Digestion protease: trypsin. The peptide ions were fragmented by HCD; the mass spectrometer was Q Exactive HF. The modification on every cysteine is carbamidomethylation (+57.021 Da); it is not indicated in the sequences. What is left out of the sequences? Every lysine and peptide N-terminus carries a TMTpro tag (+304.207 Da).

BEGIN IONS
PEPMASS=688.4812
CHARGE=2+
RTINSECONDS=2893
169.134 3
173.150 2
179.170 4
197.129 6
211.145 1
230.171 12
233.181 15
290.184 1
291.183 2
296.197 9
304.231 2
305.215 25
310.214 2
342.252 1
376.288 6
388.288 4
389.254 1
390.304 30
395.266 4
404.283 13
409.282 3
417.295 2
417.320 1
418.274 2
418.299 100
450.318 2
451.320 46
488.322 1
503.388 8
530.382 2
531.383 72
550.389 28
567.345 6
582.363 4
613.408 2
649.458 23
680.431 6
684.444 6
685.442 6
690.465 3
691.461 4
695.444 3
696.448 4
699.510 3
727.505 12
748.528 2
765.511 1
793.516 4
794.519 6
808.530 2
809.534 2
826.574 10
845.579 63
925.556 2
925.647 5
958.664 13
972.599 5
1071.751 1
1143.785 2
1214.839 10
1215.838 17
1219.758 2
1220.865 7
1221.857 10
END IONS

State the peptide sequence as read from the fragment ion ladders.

With a charge of 2+, the precursor at m/z 688.4812 amounts to 1374.948 Da as a neutral molecule.

y series (read from the C-terminus; start 19.018, water plus a proton):
y1 451.320: +432.302 = K(+304.21)
y2 550.389: +99.069 = V
y3 649.458: +99.069 = V
y4 748.528: +99.070 = V
y5 845.579: +97.051 = P
y6 958.664: +113.085 = L/I
What remains between the final y ion and the whole peptide (MH+)? 417.29 = L/I with the terminal +304.21

b-ion series, N-terminus onward, starting at 1.007 (a proton):
b1 418.299: +417.292 = L/I with the terminal +304.21
b2 531.383: +113.084 = L/I
b4 727.505: +196.122 = a gap that may be P + V (this step gives no order)
b5 826.574: +99.069 = V
b6 925.647: +99.073 = V
Going from the last b ion to the whole peptide (MH+ minus water): 432.30 = K(+304.21)

For the matched peptide, IIPVVVK, the calculated mass is 1374.946 Da. Note that the steps do not separate L from I.

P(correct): 0.99
Labelled peaks:
- int. PV-28, 169.134
- int. PV, 197.129
- int. IP, 211.145
- int. PVV, 296.197
- tag ion, 305.215
- int. IPV, 310.214
- a1, 390.304
- int. PVVV, 395.266
- int. IPVV, 409.282
- b1, 418.299
- y1, 451.320
- a2, 503.388
- b2, 531.383
- y2, 550.389
- y3, 649.458
- a4, 699.510
- b4, 727.505
- y4, 748.528
- b5, 826.574
- y5, 845.579
- b6, 925.647
- y6, 958.664